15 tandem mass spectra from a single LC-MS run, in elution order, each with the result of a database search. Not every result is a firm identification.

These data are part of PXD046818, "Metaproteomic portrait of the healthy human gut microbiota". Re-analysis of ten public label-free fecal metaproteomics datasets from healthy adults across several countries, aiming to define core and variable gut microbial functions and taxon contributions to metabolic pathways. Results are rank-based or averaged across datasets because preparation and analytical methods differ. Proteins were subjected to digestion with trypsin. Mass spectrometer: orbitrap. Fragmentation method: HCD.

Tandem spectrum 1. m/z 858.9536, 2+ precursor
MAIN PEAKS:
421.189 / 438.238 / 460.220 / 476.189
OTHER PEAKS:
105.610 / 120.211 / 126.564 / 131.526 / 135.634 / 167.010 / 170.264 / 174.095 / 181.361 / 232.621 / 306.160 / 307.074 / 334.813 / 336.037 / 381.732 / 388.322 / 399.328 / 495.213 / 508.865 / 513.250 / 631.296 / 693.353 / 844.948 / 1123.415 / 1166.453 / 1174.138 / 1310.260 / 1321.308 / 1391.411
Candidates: unidentified

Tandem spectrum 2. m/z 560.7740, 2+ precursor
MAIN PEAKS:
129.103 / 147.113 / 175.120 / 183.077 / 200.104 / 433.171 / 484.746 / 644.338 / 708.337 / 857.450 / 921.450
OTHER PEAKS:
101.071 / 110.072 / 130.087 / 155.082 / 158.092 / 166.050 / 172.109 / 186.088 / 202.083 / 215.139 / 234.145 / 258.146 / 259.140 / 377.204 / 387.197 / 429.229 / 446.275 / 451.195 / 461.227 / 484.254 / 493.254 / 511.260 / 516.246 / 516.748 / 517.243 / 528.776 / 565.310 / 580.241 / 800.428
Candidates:
1. AQGGVKEM(ox)ER [0.85]
2. other [0.15]
Explained peaks:
857.450 y8-CH4SO
175.120 y1
200.104 b2
921.450 y8
183.077 b2-NH3
644.338 y5-CH4SO
708.337 y5
516.748 y9-NH3(2+)
516.246 y4-CH4SO
429.229 y8-CH4SO(2+)
101.071 imm(Q)
528.776 p-CH4SO(2+)
461.227 y8(2+)
800.428 y7-CH4SO
580.241 y4
158.092 y1-NH3
387.197 y3-CH4SO
172.109 a2
451.195 y3

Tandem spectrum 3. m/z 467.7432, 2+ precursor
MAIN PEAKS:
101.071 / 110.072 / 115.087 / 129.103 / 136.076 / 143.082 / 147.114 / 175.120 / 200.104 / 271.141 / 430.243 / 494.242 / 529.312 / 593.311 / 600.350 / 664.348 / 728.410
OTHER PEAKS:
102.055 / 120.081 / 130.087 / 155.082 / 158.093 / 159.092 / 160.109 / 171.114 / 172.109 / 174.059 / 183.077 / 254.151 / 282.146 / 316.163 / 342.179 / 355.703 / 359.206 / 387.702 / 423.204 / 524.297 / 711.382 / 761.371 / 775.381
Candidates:
1. AAQAVATM(ox)R [0.95]
Explained peaks:
600.350 y6-CH4SO
101.071 imm(Q)
430.243 y4-CH4SO
529.312 y5-CH4SO
494.242 y4
115.087 a2
271.141 b3
143.082 b2
664.348 y6
175.120 y1
593.311 y5
728.410 y7-CH4SO
342.179 b4
387.702 y7-H2O(2+)
423.204 y3
359.206 y3-CH4SO
775.381 y7-NH3
158.093 y1-NH3

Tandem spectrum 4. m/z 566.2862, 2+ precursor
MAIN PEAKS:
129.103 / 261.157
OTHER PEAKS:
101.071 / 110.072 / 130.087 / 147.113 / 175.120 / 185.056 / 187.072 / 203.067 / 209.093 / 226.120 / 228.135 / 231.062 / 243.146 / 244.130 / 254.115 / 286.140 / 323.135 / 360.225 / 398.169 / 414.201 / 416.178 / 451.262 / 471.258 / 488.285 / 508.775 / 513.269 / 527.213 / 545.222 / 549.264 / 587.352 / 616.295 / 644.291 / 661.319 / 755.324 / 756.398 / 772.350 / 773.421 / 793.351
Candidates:
1. KNDLVDADNK [0.85]
2. other [0.15]
Explained peaks:
129.103 y1-H2O
261.157 y2
226.120 b2-NH3
147.113 y1
244.130 y2-NH3
545.222 y5-NH3
644.291 y6-NH3
130.087 y1-NH3
286.140 internal-VDA
471.258 b4
756.398 b7
661.319 y6
243.146 b2

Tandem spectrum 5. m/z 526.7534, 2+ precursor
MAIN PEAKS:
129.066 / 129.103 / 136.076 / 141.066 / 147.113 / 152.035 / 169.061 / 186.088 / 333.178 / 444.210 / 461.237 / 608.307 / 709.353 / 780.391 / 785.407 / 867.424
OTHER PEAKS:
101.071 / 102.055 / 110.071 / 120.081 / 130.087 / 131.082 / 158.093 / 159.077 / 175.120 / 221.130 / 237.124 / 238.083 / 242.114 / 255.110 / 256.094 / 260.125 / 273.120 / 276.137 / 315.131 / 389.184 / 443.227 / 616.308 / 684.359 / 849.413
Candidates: none found

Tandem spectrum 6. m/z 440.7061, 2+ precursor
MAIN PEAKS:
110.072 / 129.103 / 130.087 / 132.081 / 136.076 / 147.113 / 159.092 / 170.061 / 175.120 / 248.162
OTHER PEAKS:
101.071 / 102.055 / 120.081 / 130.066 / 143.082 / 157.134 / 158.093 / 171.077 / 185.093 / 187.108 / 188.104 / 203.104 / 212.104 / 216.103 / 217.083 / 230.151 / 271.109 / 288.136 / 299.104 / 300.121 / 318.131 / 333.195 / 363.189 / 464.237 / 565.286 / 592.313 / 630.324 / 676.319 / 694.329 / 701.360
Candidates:
1. WETTDTK [0.98]
Explained peaks:
159.092 imm(W)
129.103 y1-H2O
248.162 y2
147.113 y1
130.087 y1-NH3
694.329 y6
565.286 y5
464.237 y4
363.189 y3
102.055 imm(E)
230.151 y2-H2O
676.319 y6-H2O
288.136 a2
318.131 internal-TTD
300.121 internal-TTD-H2O

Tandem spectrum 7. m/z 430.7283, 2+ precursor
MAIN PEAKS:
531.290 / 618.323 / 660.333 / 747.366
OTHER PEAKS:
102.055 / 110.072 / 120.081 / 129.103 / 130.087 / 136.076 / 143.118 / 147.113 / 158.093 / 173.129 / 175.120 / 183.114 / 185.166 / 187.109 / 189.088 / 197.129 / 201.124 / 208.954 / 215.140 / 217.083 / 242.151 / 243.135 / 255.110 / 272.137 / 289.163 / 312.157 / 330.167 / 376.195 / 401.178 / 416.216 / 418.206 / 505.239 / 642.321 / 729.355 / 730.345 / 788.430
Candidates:
1. ISELENR [0.95]
Explained peaks:
747.366 y6
660.333 y5
531.290 y4
289.163 y2
175.120 y1
173.129 a2
418.206 y3
272.137 y2-NH3
201.124 b2
102.055 imm(E)
217.083 internal-SE
729.355 y6-H2O
189.088 internal-SE-CO
183.114 b2-H2O
158.093 y1-NH3
243.135 internal-EL
730.345 y6-NH3
330.167 b3
215.140 internal-EL-CO
642.321 y5-H2O
312.157 b3-H2O
401.178 y3-NH3

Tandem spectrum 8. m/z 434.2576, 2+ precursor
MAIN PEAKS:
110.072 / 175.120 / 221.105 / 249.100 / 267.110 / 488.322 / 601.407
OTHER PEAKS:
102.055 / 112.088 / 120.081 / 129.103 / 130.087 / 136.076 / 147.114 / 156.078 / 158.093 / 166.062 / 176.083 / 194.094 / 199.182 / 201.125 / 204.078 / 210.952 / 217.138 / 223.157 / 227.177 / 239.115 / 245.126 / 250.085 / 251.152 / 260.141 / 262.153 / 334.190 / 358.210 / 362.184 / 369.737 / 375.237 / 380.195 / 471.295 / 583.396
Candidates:
1. EHLSLLR [0.70]
2. other [0.30]
Explained peaks:
601.407 y5
488.322 y4
249.100 b2-H2O
267.110 b2
110.072 imm(H)
175.120 y1
369.737 y6(2+)
239.115 a2
223.157 internal-HL-CO
380.195 b3
227.177 internal-LL
362.184 b3-H2O
199.182 internal-LL-CO
251.152 internal-HL
158.093 y1-NH3
102.055 a1
471.295 y4-NH3
112.088 imm(R-NH3)
583.396 y5-H2O
201.125 internal-LS

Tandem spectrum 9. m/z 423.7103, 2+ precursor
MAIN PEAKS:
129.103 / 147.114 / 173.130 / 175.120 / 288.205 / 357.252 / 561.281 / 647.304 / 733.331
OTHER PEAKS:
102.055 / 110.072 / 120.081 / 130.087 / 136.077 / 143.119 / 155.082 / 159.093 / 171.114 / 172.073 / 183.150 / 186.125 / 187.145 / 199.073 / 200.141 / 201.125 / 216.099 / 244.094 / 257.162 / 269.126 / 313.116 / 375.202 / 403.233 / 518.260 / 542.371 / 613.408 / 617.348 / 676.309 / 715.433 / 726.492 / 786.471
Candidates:
1. VADWAER [0.70]
2. other [0.30]
Explained peaks:
175.120 y1
561.281 y4
159.093 imm(W)
676.309 y5
375.202 y3
171.114 b2
102.055 imm(E)
143.119 a2

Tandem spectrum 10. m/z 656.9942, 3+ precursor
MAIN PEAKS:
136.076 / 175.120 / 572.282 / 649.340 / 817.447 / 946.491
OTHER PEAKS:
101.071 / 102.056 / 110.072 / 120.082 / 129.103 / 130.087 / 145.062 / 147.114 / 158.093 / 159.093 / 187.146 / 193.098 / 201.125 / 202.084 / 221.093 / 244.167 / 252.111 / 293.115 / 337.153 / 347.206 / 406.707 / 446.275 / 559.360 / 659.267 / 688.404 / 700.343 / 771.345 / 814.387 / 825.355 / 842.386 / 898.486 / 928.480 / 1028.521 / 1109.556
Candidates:
1. NHYNELAVTLNQPANDR [0.99]
Explained peaks:
136.076 imm(Y)
572.282 y5
175.120 y1
814.387 y7
842.386 b7
110.072 imm(H)
252.111 b2
771.345 b6
101.071 imm(Q)
102.056 imm(E)
1028.521 y9
700.343 y6
158.093 y1-NH3
825.355 b7-NH3
201.125 internal-VT

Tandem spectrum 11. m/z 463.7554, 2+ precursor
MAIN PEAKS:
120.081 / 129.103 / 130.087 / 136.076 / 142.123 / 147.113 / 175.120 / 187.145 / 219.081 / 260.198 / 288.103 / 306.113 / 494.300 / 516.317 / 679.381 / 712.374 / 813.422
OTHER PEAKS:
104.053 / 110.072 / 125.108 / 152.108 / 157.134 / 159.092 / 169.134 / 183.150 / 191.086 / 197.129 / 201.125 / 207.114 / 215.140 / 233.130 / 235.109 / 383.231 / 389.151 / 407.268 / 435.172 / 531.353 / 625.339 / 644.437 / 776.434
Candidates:
1. LTSMSFLK [0.99]
Explained peaks:
120.081 imm(F)
187.145 a2
147.113 y1
712.374 y6
260.198 y2
813.422 y7
129.103 y1-H2O
494.300 y4
306.113 internal-SMS
288.103 internal-SMS-H2O
130.087 y1-NH3
219.081 internal-SM
215.140 b2
235.109 internal-SF
407.268 y3
625.339 y5
197.129 b2-H2O
191.086 internal-SM-CO
207.114 internal-SF-CO
104.053 imm(M)

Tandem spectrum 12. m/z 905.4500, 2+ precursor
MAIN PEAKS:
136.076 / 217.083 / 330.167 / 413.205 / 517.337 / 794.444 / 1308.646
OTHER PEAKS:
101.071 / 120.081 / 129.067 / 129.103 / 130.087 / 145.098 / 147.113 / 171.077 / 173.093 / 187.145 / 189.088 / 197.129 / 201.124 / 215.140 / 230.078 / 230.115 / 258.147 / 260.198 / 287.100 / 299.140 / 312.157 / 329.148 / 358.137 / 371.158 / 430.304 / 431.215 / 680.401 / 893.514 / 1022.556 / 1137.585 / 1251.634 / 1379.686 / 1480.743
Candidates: unassigned

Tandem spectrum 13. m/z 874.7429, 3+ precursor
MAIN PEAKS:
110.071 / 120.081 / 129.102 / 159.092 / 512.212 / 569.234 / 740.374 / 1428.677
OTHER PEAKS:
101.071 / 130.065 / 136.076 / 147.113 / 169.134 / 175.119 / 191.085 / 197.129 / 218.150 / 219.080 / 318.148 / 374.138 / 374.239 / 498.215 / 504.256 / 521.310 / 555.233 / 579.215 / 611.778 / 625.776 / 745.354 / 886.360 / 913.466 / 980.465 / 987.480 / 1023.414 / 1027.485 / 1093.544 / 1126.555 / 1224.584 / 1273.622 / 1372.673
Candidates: no confident match

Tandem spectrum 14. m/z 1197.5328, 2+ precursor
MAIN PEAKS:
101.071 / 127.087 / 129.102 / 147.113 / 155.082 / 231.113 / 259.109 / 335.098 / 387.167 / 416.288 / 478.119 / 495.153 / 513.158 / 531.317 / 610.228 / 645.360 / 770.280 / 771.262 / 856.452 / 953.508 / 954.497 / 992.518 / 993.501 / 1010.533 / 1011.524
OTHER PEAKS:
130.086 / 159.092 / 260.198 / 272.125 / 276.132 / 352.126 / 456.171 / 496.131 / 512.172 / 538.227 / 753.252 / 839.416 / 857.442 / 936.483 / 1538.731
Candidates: no reliable match

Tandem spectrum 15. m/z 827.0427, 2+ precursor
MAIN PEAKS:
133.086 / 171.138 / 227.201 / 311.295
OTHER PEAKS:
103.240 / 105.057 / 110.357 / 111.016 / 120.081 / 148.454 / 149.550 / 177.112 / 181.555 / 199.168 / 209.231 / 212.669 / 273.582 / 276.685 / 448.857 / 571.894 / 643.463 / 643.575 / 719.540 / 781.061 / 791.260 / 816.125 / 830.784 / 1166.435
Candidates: not identified